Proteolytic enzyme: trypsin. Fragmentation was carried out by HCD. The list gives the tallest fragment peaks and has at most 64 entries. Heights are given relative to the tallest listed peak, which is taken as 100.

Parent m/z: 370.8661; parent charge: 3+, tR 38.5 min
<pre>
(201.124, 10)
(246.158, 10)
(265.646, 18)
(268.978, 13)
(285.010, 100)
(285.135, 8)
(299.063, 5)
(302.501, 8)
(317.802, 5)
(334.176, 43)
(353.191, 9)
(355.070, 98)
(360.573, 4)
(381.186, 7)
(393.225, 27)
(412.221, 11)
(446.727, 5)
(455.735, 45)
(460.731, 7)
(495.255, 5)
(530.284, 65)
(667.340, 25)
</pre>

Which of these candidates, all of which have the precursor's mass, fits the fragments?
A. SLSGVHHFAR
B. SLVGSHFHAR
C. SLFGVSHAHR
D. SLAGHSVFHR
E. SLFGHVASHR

SLSGVHHFAR, choice A.

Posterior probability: 0.99
Matched peaks: [(246.158, "y2"), (393.225, "y3"), (530.284, "y4"), (265.646, "y4++"), (667.340, "y5"), (334.176, "y5++"), (412.221, "y7++"), (455.735, "y8++"), (201.124, "b2"), (446.727, "y8-H2O++"), (285.135, "internal HF"), (381.186, "internal SGVH")]